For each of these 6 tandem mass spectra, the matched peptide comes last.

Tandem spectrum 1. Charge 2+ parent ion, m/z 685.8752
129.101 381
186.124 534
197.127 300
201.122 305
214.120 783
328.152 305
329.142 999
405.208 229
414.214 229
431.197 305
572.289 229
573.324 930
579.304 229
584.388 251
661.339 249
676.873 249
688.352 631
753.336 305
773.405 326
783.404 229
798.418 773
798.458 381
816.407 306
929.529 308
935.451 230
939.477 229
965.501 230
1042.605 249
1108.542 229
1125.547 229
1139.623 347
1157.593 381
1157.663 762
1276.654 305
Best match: NVDILKDPETVK
Reliability: probable
Next best: none
Modifications: none; Cleavages seen: 5 of 11; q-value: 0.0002
Annotated peaks:
| m/z | ion |
|---|---|
| 129.10 | y1-H2O |
| 186.12 | a2 |
| 201.12 | internal TV |
| 214.12 | b2 |
| 328.15 | internal PET |
| 329.14 | b3 |
| 573.32 | y5 |
| 676.87 | parent-H2O 2+ |
| 688.35 | y6 |
| 929.53 | y8 |
| 1042.61 | y9 |
| 1108.54 | b10-NH3 |
| 1139.62 | y10-H2O |
| 1157.66 | y10 |

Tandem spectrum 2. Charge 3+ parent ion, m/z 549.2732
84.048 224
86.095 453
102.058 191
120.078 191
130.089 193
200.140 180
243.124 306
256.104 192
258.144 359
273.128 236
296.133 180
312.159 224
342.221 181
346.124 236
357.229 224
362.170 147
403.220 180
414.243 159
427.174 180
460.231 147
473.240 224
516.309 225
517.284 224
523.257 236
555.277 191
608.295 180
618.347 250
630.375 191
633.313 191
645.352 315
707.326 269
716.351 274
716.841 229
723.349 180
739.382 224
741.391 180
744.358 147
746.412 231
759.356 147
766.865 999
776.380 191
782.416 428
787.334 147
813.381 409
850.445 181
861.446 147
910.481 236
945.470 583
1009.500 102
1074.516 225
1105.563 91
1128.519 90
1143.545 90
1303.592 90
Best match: LTEDLEYHELLDR
Reliability: secure
Next best: none
Modifications: none; Cleavages seen: 8 of 12; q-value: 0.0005
Annotated peaks:
| m/z | ion |
|---|---|
| 86.10 | L/I immonium |
| 346.12 | internal TED |
| 403.22 | y3 |
| 473.24 | y7 2+ |
| 516.31 | y4 |
| 645.35 | y5 |
| 707.33 | y11-H2O 2+ |
| 716.35 | y11 2+ |
| 766.87 | y12 2+ |
| 782.42 | y6 |
| 945.47 | y7 |
| 1074.52 | y8 |

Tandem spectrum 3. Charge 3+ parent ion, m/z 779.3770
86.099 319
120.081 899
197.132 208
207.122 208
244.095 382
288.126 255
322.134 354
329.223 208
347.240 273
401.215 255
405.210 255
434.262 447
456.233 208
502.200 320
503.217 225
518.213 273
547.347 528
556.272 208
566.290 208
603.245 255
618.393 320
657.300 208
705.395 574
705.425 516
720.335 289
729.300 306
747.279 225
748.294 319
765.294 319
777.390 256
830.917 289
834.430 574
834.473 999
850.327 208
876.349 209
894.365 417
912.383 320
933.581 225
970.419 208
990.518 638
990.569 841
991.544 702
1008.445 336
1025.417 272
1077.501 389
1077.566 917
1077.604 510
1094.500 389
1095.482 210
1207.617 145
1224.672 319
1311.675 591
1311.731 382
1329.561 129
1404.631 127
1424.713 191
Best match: SSSNSGSTGFISFSGVESALSSLK
Reliability: probable
Next best: none
Modifications: none; Cleavages seen: 9 of 23; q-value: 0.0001
Annotated peaks:
| m/z | ion |
|---|---|
| 86.10 | L/I immonium |
| 120.08 | F immonium |
| 244.10 | b3-H2O |
| 329.22 | y3-H2O |
| 434.26 | y4 |
| 547.35 | y5 |
| 618.39 | y6 |
| 705.43 | y7 |
| 747.28 | b9-H2O |
| 765.29 | b9 |
| 834.47 | y8 |
| 894.37 | b10-H2O |
| 912.38 | b10 |
| 1008.45 | b11-NH3 |
| 1077.57 | y11 |
| 1207.62 | y12-NH3 |
| 1311.68 | y13 |
| 1329.56 | b14-NH3 |

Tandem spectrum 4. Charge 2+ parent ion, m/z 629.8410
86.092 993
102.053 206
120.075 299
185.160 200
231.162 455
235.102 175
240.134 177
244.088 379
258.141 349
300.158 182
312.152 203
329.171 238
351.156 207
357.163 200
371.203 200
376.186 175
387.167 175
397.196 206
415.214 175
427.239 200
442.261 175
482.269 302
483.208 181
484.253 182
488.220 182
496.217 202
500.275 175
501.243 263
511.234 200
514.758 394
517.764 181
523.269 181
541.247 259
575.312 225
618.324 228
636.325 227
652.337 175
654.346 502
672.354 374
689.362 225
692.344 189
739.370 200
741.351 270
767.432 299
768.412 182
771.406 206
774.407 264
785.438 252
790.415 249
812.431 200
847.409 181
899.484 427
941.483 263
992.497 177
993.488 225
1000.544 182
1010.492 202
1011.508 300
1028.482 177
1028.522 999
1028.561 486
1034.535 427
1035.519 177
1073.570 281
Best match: EKLEATINELV
Reliability: secure
Next best: none
Modifications: none; Cleavages seen: 6 of 10; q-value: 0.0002
Annotated peaks:
| m/z | ion |
|---|---|
| 240.13 | b2-H2O |
| 258.14 | b2 |
| 415.21 | internal LEAT |
| 482.27 | b4-H2O |
| 500.28 | b4 |
| 514.76 | b9 2+ |
| 654.35 | b6-H2O |
| 672.35 | b6 |
| 767.43 | b7-H2O |
| 768.41 | b7-NH3 |
| 785.44 | b7 |
| 899.48 | b8 |
| 1011.51 | b9-NH3 |
| 1028.52 | b9 |

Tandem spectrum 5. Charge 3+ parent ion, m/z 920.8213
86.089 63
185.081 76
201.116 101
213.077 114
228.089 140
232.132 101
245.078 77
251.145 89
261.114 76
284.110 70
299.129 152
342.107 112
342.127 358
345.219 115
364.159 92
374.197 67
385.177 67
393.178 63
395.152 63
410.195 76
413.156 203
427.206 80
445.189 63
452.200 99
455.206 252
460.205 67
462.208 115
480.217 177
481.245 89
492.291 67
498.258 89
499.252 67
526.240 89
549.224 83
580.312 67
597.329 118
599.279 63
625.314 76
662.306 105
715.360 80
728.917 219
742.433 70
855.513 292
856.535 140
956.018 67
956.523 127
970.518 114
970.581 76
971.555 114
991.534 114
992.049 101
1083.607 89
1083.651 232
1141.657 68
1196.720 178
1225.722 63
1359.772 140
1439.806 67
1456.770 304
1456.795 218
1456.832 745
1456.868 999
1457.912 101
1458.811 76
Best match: SGTAYSLVAPDEIPYLLDLHLFLGR
Reliability: probable
Next best: none
Modifications: none; Cleavages seen: 11 of 24; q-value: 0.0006
Annotated peaks:
| m/z | ion |
|---|---|
| 342.13 | internal PDE |
| 345.22 | y3 |
| 393.18 | internal GTAY |
| 480.22 | b5 |
| 492.29 | y4 |
| 549.22 | b6-H2O |
| 662.31 | b7-H2O |
| 728.92 | y12 2+ |
| 742.43 | y6 |
| 855.51 | y7 |
| 956.02 | y16 2+ |
| 956.52 | y16 2+ isotope |
| 991.53 | y17 2+ |
| 1083.65 | y9 |
| 1196.72 | y10 |
| 1359.77 | y11 |
| 1439.81 | y12-NH3 |
| 1456.83 | y12 |

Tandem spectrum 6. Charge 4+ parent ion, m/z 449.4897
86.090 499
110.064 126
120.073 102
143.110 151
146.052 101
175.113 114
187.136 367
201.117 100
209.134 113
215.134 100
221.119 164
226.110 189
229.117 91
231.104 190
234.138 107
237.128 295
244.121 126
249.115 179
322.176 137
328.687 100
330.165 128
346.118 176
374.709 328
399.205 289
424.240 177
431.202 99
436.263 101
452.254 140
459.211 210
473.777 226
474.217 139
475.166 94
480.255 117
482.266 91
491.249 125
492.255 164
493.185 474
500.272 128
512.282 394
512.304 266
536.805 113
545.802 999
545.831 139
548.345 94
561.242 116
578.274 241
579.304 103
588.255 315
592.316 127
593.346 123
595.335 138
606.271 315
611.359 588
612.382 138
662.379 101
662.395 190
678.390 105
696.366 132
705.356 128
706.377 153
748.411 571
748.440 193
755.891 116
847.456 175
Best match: FTEDLVGSVVHVLSHR
Reliability: secure
Next best: none
Modifications: none; Cleavages seen: 9 of 15; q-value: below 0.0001
Annotated peaks:
| m/z | ion |
|---|---|
| 346.12 | internal TED |
| 374.71 | y6 2+ |
| 399.21 | y3 |
| 424.24 | y7 2+ |
| 473.78 | y8 2+ |
| 493.19 | b4 |
| 512.28 | y4 |
| 536.81 | y10-H2O 2+ |
| 545.80 | y10 2+ |
| 578.27 | a5 |
| 588.26 | b5-H2O |
| 593.35 | y5-H2O |
| 595.34 | y11 2+ |
| 606.27 | b5 |
| 611.36 | y5 |
| 748.41 | y6 |

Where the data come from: Material from Homo sapiens was analysed. Tryptic digest of 4 µg cell lysate injected directly onto a 2 m, 100 µm i.d. monolithic silica C18 capillary column; 8 h gradient at 500 nL/min; TripleTOF 5600; triplicate measurements. The sample was digested using trypsin. Spectra from TripleTOF 5600.